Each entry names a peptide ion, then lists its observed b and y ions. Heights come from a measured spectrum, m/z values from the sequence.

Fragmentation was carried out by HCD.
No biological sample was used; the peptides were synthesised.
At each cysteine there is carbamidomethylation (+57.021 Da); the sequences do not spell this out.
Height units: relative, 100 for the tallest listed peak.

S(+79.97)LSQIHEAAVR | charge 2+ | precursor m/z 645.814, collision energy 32
1. 175.12  19% = y1
2. 274.19  4% = y2
3. 281.09  6% = b2
4. 341.69  15% = y6^2
5. 345.22  8% = y3
6. 368.12  2% = b3
7. 416.26  26% = y4
8. 462.26  8% = y8^2
9. 496.18  2% = b4
10. 505.77  38% = y9^2
11. 545.30  41% = y5
12. 562.31  9% = y10^2
13. 609.26  1% = b5
14. 682.36  100% = y6
15. 746.32  1% = b6
16. 795.45  39% = y7
17. 923.51  22% = y8
18. 1010.54  10% = y9

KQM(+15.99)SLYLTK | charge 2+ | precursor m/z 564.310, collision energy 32
1. 147.11  65% = y1
2. 248.16  100% = y2
3. 257.16  13% = b2
4. 361.24  26% = y3
5. 404.20  3% = b3
6. 491.26  23% = b8^2
7. 500.26  10% = y8^2
8. 524.31  39% = y4
9. 604.31  29% = b5
10. 637.39  10% = y5
11. 724.42  26% = y6
12. 767.38  45% = b6
13. 871.46  36% = y7
14. 880.46  42% = b7
15. 981.51  23% = b8
16. 999.52  36% = y8

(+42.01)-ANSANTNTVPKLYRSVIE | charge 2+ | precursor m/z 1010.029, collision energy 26
1. 228.10  4% = b2
2. 261.14  3% = y2
3. 315.13  9% = b3
4. 386.17  11% = b4
5. 500.21  5% = b5
6. 601.26  19% = b6
7. 603.35  7% = y5
8. 709.90  3% = y12^2
9. 715.30  2% = b7
10. 760.43  7% = y13^2
11. 766.41  13% = y6
12. 786.91  6% = b14^2
13. 816.35  14% = b8
14. 817.45  9% = y14^2
15. 830.43  2% = b15^2
16. 852.97  8% = y15^2
17. 879.96  18% = b16^2
18. 896.48  9% = y16^2
19. 936.50  25% = b17^2
20. 953.51  11% = y17^2
21. 1007.59  2% = y8
22. 1104.64  100% = y9
23. 1203.71  11% = y10
24. 1253.65  4% = b12
25. 1304.76  9% = y11
26. 1418.80  7% = y12
27. 1519.85  5% = y13
28. 1633.89  4% = y14

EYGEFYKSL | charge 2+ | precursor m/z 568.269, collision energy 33
1. 132.10  37% = y1
2. 219.13  45% = y2
3. 293.11  12% = b2
4. 347.23  100% = y3
5. 350.13  18% = b3
6. 510.29  47% = y4
7. 657.36  56% = y5
8. 786.40  11% = y6
9. 843.42  54% = y7

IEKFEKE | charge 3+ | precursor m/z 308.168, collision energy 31
1. 148.06  64% = y1
2. 243.13  3% = b2
3. 276.16  100% = y2
4. 340.68  17% = y5^2
5. 405.20  42% = y3
6. 552.27  55% = y4
7. 680.36  11% = y5

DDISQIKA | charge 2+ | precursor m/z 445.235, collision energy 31
1. 218.15  54% = y2
2. 231.06  42% = b2
3. 330.21  1% = y6^2
4. 331.23  26% = y3
5. 344.15  10% = b3
6. 431.18  4% = b4
7. 459.29  9% = y4
8. 546.32  100% = y5
9. 559.24  2% = b5
10. 659.41  30% = y6
11. 774.44  3% = y7

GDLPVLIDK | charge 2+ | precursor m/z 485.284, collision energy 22
1. 147.11  2% = y1
2. 173.06  4% = b2
3. 262.14  6% = y2
4. 286.14  18% = b3
5. 342.72  35% = y6^2
6. 375.22  4% = y3
7. 383.19  1% = b4
8. 399.26  25% = y7^2
9. 488.31  4% = y4
10. 587.38  9% = y5
11. 595.34  1% = b6
12. 684.43  100% = y6
13. 708.43  2% = b7
14. 797.51  6% = y7

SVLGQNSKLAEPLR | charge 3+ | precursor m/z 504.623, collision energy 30
1. 175.12  1% = y1
2. 187.11  35% = b2
3. 300.19  2% = b3
4. 357.21  2% = b4
5. 385.26  2% = y3
6. 457.28  2% = y8^2
7. 485.27  1% = b5
8. 514.30  6% = y4
9. 578.33  9% = y10^2
10. 585.34  4% = y5
11. 599.31  3% = b6
12. 606.84  61% = y11^2
13. 663.38  100% = y12^2
14. 686.35  2% = b7
15. 826.51  12% = y7
16. 913.55  11% = y8
17. 1027.59  11% = y9

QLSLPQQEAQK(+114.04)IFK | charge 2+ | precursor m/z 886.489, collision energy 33
1. 147.11  14% = y1
2. 242.15  49% = b2
3. 294.18  21% = y2
4. 329.18  36% = b3
5. 407.27  8% = y3
6. 442.27  3% = b4
7. 649.40  16% = y4
8. 665.86  49% = y10^2
9. 722.40  7% = y11^2
10. 777.46  8% = y5
11. 848.50  18% = y6
12. 977.54  24% = y7
13. 1105.60  20% = y8
14. 1233.66  8% = y9
15. 1330.71  100% = y10
16. 1443.80  8% = y11
17. 1530.83  8% = y12